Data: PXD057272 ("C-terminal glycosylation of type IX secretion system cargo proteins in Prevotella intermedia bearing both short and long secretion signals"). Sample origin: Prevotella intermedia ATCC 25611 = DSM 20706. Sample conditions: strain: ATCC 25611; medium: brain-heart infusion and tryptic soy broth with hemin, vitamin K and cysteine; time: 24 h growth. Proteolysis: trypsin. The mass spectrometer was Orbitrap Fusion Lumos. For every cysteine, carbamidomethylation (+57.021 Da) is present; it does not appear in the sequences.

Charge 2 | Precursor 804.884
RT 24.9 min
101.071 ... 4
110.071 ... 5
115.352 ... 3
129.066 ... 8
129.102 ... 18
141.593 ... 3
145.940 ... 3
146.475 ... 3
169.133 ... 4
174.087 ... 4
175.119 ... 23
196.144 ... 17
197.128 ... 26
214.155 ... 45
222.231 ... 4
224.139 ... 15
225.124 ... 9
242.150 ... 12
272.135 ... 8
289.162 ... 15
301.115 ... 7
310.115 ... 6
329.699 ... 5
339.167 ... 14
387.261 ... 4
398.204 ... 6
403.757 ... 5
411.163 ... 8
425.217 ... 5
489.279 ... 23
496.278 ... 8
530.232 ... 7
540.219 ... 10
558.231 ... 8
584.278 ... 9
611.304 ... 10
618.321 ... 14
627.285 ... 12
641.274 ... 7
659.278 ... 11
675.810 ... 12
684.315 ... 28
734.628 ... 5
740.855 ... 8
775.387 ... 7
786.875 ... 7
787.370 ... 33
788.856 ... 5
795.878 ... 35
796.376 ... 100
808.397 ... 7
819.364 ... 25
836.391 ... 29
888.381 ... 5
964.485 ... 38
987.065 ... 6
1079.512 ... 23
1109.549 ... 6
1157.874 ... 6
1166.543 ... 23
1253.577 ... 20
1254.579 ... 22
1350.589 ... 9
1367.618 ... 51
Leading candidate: QLNSSDKW(+31.99)ESINR 90%
Elemental formula: C66H105N21O26
Calculated mass: 1607.7540 Da
Explained intensity: 65%
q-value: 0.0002
Neutral mass: 1607.753 Da
Stretches of unproven order: S10-I11
Fragment annotation: 101.07 = a1, 175.12 = y1, 214.16 = a2, 224.14 = b2-H2O, 225.12 = b2-NH3, 242.15 = b2, 272.14 = y2-NH3, 289.16 = y2, 339.17 = b3-NH3, 425.22 = b4-H2O, 489.28 = y4, 618.32 = y5, 684.32 = y11²⁺, 740.86 = y12²⁺, 795.88 = precursor-H2O²⁺, 796.38 = precursor-NH3²⁺, 819.36 = y6-NH3, 836.39 = y6, 964.49 = y7, 1079.51 = y8, 1166.54 = y9, 1253.58 = y10, 1254.58 = y10+i, 1350.59 = y11-NH3, 1367.62 = y11